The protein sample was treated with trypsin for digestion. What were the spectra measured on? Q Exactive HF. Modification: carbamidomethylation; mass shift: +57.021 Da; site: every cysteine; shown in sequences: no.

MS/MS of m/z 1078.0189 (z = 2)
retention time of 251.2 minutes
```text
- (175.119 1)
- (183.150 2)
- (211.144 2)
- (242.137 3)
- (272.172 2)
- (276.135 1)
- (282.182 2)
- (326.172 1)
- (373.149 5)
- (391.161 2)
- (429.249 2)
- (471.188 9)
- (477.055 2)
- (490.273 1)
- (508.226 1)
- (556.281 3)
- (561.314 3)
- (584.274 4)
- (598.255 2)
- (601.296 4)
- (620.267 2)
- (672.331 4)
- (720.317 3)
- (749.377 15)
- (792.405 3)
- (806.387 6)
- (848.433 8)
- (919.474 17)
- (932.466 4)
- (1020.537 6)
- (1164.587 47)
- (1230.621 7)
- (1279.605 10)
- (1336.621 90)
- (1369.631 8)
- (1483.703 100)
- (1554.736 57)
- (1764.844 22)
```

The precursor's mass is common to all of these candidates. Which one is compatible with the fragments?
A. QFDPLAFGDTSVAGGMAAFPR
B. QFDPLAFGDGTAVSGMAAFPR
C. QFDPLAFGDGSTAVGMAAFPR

QFDPLAFGDGSTAVGMAAFPR, option C.

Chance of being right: 99%
Interpreted peaks: 175.12 [y1] | 183.15 [PL-28 internal] | 211.14 [PL internal] | 272.17 [y2] | 276.14 [b2] | 282.18 [PLA internal] | 326.17 [DPL internal] | 373.15 [b3-18] | 391.16 [b3] | 429.25 [PLAF internal] | 471.19 [b4-17] | 490.27 [y4] | 561.31 [y5] | 584.27 [b5-17] | 601.30 [b5] | 672.33 [b6] | 749.38 [y7] | 848.43 [y8] | 919.47 [y9] | 1020.54 [y10] | 1164.59 [y12] | 1279.61 [y13] | 1336.62 [y14] | 1483.70 [y15] | 1554.74 [y16] | 1764.84 [y18]